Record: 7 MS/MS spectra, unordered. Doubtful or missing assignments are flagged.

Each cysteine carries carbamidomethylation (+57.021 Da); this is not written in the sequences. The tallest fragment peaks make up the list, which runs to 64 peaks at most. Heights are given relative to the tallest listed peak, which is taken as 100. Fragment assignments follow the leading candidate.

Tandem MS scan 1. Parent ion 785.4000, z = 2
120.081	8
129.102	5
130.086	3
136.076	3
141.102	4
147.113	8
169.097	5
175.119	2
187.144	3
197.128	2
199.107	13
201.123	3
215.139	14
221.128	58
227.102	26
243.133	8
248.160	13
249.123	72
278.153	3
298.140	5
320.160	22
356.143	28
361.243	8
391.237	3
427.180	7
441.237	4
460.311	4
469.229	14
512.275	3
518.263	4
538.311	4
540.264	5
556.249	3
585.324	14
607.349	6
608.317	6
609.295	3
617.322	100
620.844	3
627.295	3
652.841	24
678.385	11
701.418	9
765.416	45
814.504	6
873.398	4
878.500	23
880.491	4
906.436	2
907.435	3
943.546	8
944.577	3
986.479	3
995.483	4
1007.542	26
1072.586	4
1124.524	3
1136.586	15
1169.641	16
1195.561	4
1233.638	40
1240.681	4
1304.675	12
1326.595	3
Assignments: 147.11 = y1 +K, 248.16 = y2 +T, 361.24 = y3 +L, 460.31 = y4 +V, 678.39 = y6 +SM, 765.42 = y7 +S, 878.50 = y8 +I, 1007.54 = y9 +E, 1136.59 = y10 +E, 1233.64 = y11 +P, 617.32 = y11(2+), 129.10 = y1-H2O, 130.09 = y1-NH3, 608.32 = y11-H2O(2+), 356.14 = int PEE, 469.23 = int PEEI, 120.08 = immonium F
Proposed peptides: {"(ac)-FFPEEISSMVLTK": "99%"}
Bonds covered: 10 of 12; Species: Homo sapiens

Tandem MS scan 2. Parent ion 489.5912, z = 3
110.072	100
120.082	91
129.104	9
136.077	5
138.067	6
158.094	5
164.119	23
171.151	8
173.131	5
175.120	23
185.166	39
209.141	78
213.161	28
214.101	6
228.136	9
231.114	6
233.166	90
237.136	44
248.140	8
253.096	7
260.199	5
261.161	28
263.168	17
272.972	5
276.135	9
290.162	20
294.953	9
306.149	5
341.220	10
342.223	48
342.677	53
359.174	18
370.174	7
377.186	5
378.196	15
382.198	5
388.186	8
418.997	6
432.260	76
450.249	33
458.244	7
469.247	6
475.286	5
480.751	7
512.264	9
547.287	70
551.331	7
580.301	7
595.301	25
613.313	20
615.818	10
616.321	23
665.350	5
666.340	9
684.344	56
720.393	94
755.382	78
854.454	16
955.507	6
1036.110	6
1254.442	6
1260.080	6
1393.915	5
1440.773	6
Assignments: 175.12 = y1 +R, 432.26 = y4 +VSA, 547.29 = y5 +D, 684.34 = y6 +H, 342.68 = y6(2+), 755.38 = y7 +A, 378.20 = y7(2+), 854.45 = y8 +V, 955.51 = y9 +T, 580.30 = y11(2+) +GF, 615.82 = y12(2+) +A, 665.35 = y13(2+) +V, 237.14 = b2 +HV, 512.26 = b5 +AGF, 613.31 = b6 +T, 158.09 = y1-NH3, 666.34 = y6-H2O, 469.25 = y9-H2O(2+), 290.16 = b3-H2O, 595.30 = b6-H2O, 209.14 = a2, 228.14 = int VAG, 253.10 = int HD, 276.14 = int AGF, 306.15 = int GFT, 377.19 = int AGFT, 110.07 = immonium H, 120.08 = immonium F
Proposed peptides: {"HVAGFTVAHDVSAR": "99%"}
Bonds covered: 10 of 13

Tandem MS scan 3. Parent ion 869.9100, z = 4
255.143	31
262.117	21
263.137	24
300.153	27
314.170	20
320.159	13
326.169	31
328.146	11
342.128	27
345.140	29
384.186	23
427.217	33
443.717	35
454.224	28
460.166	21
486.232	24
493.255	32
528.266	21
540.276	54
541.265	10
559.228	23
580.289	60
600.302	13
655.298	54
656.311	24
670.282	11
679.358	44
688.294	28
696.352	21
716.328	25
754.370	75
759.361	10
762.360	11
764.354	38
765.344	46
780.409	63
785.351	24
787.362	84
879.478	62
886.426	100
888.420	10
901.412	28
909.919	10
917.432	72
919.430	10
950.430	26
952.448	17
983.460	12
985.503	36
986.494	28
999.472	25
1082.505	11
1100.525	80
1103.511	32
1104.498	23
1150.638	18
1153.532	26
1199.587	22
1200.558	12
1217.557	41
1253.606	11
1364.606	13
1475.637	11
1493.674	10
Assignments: 255.14 = y2 +VH, 384.19 = y3 +E, 540.28 = y5 +GV, 655.30 = y6 +D, 754.37 = y7 +V, 917.43 = y8 +Y, 1103.51 = y9 +W, 1217.56 = y10 +N, 1364.61 = y11 +F, 328.15 = b3 +TPE, 427.22 = b4 +V, 528.27 = b5 +T, 688.29 = b6 +C, 787.36 = b7 +V, 886.43 = b8 +V, 985.50 = b9 +V, 1100.53 = b10 +D, 1199.59 = b11 +V, 1475.64 = y12-NH3, 670.28 = b6-H2O, 1082.51 = b10-H2O, 300.15 = a3, 262.12 = int FN, 263.14 = int YV, 314.17 = int VVD, 326.17 = int PEV, 342.13 = int EDP, 345.14 = int SQE, 454.22 = int PEVQ, 460.17 = int SQED
Proposed peptides: {"TPEVTCVVVDVSQEDPEVQFNWYVDGVEVH with an M+1 precursor": "85%"}
Bonds covered: 18 of 29; Species: Homo sapiens

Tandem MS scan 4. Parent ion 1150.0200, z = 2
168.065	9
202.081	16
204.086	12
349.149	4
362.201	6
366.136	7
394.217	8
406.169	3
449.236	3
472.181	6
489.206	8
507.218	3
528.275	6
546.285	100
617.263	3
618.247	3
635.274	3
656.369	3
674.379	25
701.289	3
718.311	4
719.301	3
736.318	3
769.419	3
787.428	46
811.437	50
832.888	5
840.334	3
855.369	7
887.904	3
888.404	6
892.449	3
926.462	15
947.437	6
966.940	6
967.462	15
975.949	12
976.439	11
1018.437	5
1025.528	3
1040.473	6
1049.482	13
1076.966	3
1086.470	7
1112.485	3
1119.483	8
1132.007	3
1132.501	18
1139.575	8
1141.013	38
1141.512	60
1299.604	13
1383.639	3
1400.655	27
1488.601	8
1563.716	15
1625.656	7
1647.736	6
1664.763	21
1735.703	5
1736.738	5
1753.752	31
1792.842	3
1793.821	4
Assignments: 362.20 = y3 +NTK, 449.24 = y4 +S, 546.29 = y5 +P, 674.38 = y6 +K, 811.44 = y7 +H, 926.46 = y8 +D, 1025.53 = y9 +V, 1139.58 = y10 +N, 1299.60 = y11 +C, 1400.66 = y12 +T, 1563.72 = y13 +Y, 1664.76 = y14 +T, 832.89 = y14(2+), 947.44 = y16(2+) +TQ, 975.95 = y17(2+) +G, 1049.48 = y18(2+) +F, 202.08 = b2 +SN, 349.15 = b3 +F, 406.17 = b4 +G, 507.22 = b5 +T, 635.27 = b6 +Q, 736.32 = b7 +T, 1488.60 = b13, 1625.66 = b14 +H, 1753.75 = b15 +K, 1076.97 = b19(2+), 528.28 = y5-H2O, 656.37 = y6-H2O, 1647.74 = y14-NH3, 887.90 = y15-H2O(2+), 888.40 = y15-NH3(2+), 966.94 = y17-H2O(2+), 1040.47 = y18-H2O(2+), 489.21 = b5-H2O, 617.26 = b6-H2O, 618.25 = b6-NH3, 718.31 = b7-H2O, 719.30 = b7-NH3, 1736.74 = b15-NH3, 1141.01 = parent-H2O(2+), 1141.51 = parent-NH3(2+)
Proposed peptides: {"SNFGTQTYTCNVDHKPSNTK": "99%"}
Bonds covered: 17 of 19; Species: Homo sapiens

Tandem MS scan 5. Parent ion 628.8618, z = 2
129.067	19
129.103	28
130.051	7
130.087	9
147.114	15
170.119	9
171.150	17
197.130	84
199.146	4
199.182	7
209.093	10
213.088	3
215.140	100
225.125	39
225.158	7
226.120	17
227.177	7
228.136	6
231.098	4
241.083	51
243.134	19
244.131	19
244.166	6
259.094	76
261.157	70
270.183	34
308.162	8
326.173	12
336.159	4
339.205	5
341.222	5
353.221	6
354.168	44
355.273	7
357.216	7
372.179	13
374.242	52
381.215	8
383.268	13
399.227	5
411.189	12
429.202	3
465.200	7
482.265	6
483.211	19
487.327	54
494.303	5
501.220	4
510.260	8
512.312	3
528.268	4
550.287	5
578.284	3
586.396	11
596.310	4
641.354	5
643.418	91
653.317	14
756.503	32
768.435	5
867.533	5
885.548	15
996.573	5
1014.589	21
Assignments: 147.11 = y1 +K, 261.16 = y2 +N, 374.24 = y3 +I, 487.33 = y4 +I, 586.40 = y5 +V, 643.42 = y6 +G, 756.50 = y7 +L, 885.55 = y8 +E, 1014.59 = y9 +E, 243.13 = b2 +EI, 372.18 = b3 +E, 501.22 = b4 +E, 996.57 = b9, 129.10 = y1-H2O, 130.09 = y1-NH3, 244.13 = y2-NH3, 357.22 = y3-NH3, 867.53 = y8-H2O, 225.13 = b2-H2O, 354.17 = b3-H2O, 483.21 = b4-H2O, 653.32 = b6-H2O, 215.14 = a2, 199.18 = int II-CO, 227.18 = int II, 228.14 = int IN, 231.10 = int EE-CO, 241.08 = int EE-H2O, 259.09 = int EE, 270.18 = int LGV, 341.22 = int IIN, 383.27 = int LGVI, 399.23 = int ELGV, 429.20 = int EELG
Proposed peptides: {"EIEELGVIINK": "99%"}
Bonds covered: 9 of 10

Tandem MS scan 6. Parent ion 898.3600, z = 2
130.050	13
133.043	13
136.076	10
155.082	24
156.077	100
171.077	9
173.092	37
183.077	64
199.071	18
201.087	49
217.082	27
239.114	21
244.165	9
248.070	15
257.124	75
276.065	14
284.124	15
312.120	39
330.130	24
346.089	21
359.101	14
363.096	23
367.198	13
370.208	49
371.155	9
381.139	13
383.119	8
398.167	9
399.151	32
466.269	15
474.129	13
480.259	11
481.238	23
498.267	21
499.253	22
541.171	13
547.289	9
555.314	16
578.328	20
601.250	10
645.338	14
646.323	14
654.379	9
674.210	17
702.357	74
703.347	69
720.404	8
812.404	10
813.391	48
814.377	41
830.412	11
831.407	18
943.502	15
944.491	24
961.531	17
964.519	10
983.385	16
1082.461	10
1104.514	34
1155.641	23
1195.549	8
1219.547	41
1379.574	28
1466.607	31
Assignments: 156.08 = y1 +H, 257.12 = y2 +T, 370.21 = y3 +L, 498.27 = y4 +Q, 645.34 = y5 +F, 702.36 = y6 +G, 831.41 = y7 +Q(deam), 944.49 = y8 +L, 1104.51 = y9 +C, 1219.55 = y10 +D, 1379.57 = y11 +C, 1466.61 = y12 +S, 201.09 = b2 +EA, 330.13 = b3 +E, 239.11 = y2-H2O, 480.26 = y4-H2O, 481.24 = y4-NH3, 813.39 = y7-H2O, 814.38 = y7-NH3, 183.08 = b2-H2O, 312.12 = b3-H2O, 399.15 = b4-H2O, 674.21 = b6-H2O, 173.09 = a2, 199.07 = int ES-H2O, 217.08 = int ES, 248.07 = int SC, 276.07 = int CD, 363.10 = int SCD, 133.04 = immonium C(cam)
Proposed peptides: {"EAESCDCLQ(deam)GFQLTH": "70%", "EAESCDCLQGFQ(deam)LTH": "20%"}

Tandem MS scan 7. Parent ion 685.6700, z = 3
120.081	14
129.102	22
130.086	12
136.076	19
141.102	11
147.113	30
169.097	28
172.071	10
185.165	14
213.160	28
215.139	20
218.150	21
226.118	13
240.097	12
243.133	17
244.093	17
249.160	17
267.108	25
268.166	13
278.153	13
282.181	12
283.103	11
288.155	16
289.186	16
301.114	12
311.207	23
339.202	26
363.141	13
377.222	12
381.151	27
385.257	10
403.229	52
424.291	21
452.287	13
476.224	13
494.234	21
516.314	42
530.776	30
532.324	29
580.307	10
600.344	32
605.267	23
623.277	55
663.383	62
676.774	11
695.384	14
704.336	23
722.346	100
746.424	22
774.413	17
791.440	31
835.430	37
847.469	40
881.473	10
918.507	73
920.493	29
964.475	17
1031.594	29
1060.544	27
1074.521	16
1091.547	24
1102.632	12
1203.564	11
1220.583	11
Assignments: 147.11 = y1 +K, 218.15 = y2 +A, 289.19 = y3 +A, 403.23 = y4 +N, 516.31 = y5 +I, 663.38 = y6 +F, 791.44 = y7 +Q, 1091.55 = y10 +GNE, 1220.58 = y11 +E, 267.11 = b2 +EH, 381.15 = b3 +N, 494.23 = b4 +I, 623.28 = b5 +E, 722.35 = b6 +V, 835.43 = b7 +L, 964.48 = b8 +E, 129.10 = y1-H2O, 130.09 = y1-NH3, 774.41 = y7-NH3, 1074.52 = y10-NH3, 1203.56 = y11-NH3, 363.14 = b3-H2O, 476.22 = b4-H2O, 605.27 = b5-H2O, 704.34 = b6-H2O, 172.07 = int GN, 185.17 = int VL-CO, 213.16 = int VL, 215.14 = int IE-CO, 243.13 = int IE, 244.09 = int NE, 283.10 = int EGN-H2O, 301.11 = int EGN, 120.08 = immonium F
Proposed peptides: {"EHNIEVLEGNEQFINAAK": "99%"}
Bonds covered: 14 of 17

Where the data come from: This sample is of Homo sapiens origin. Spectra were acquired by HCD fragmentation.